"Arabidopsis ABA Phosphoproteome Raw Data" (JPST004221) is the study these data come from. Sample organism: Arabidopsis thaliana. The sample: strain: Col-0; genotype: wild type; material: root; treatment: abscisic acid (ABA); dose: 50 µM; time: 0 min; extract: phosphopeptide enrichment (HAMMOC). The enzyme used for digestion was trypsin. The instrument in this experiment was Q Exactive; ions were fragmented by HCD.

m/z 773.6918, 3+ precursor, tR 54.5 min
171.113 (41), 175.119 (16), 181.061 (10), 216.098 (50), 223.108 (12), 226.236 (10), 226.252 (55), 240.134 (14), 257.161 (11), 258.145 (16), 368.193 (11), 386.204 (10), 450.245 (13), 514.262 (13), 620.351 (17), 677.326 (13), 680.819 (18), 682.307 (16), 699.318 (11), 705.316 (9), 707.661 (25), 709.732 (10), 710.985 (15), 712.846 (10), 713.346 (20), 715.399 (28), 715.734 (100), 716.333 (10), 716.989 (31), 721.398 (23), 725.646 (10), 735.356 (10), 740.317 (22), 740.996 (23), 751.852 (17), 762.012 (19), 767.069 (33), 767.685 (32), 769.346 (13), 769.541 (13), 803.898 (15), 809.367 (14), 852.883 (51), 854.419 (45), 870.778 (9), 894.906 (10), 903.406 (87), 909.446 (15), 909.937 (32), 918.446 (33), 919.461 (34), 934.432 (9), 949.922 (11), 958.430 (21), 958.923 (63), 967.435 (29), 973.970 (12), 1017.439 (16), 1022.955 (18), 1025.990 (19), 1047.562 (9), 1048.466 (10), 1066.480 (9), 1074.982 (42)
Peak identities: y1 +R 175.119 | y3 +QF 450.245 | y5 +GL 620.351 | y6 +T 721.398 | y8 +S[+79.9663]E 1017.439 | y11(2+) +SQK 680.819 | y12(2+) +A 716.333 | y13(2+) +A 751.852 | y14(2+) +D 809.367 | y15(2+) +S 852.883 | y16(2+) +T 903.406 | y17(2+) +Q 967.435 | y19(2+) +SQ 1074.982 | y19(3+) 716.989 | b2 +GL 171.113 | b3 +S 258.145 | b4 +Q 386.204 | b5 +Q 514.262 | y8-98 919.461 | y9-98 1047.562 | y15-98(2+) 803.898 | y16-98(2+) 854.419 | y17-98(2+) 918.446 | y17-18(2+) 958.430 | y17-17(2+) 958.923 | y18-17(2+) 1022.955 | y19-98(2+) 1025.990 | b3-18 240.134 | b4-18 368.193 | parent-18(3+) 767.685 | internal SQ 216.098 | internal QK 257.161
Sequences that fit:
  GLSQQTSDAASQKS[+79.9663]ETGLQFR: 0.95
Modified residues: phosphorylation on S14 | Monoisotopic mass: 2318.0540 Da | Matched intensity: 58% | Backbone bonds with an ion: 14 of 20 | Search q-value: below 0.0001 | Stretches of unproven order: G1-L2, S11-K13, S14-E15, G17-L18, Q19-F20